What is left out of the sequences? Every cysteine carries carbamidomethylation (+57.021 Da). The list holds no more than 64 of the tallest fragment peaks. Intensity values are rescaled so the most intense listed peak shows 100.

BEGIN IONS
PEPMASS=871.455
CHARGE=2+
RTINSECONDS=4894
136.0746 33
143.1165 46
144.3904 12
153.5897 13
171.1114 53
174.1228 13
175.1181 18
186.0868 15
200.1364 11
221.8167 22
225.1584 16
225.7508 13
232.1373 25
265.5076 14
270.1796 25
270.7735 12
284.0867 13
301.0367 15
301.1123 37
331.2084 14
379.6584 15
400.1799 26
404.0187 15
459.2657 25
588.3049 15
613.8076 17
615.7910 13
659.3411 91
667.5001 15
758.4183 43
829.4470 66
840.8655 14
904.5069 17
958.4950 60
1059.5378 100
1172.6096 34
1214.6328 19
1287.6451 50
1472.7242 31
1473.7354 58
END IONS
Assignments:
* 1059.5378 = y10
* 659.3411 = y6
* 829.4470 = y8
* 958.4950 = y9
* 171.1114 = b2
* 1287.6451 = y12
* 143.1165 = a2
* 758.4183 = y7
* 301.1123 = internal GQD
* 1172.6096 = y11
* 1472.7242 = y14
* 400.1799 = internal VGQD
* 232.1373 = y2
* 459.2657 = y4
* 270.1796 = b3
* 175.1181 = y1
* 588.3049 = y5
* 186.0868 = internal GQ
* 331.2084 = y3
Top candidate: GIVGQDLTEAVAEQVGR (confidence 0.99)
Molecular formula: C73H124N22O27
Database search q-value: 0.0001
Protein: Bifunctional Phosphomannomutase/phosphoglucomutase (manB, A0A0K2GFY5)
Residues: 11-27
Species: Nitrospira moscoviensis
Measured neutral mass: 1740.895 Da

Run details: The sample material stems from Nitrospira moscoviensis. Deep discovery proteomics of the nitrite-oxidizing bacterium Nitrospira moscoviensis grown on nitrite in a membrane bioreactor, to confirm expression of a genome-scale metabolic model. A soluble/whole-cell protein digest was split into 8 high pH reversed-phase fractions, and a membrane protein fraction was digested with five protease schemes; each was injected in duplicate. Experimental condition: run type: fraction series; strain: M-1; genome: NZ_CP011801.1; material: cells; medium: NOB mineral salts medium with nitrite; setting: membrane bioreactor, steady state; extract: soluble protein fraction, high pH reversed-phase fractionated; fraction: high pH fraction 4. The protein sample was treated with trypsin for digestion. Instrument for these spectra: Q Exactive.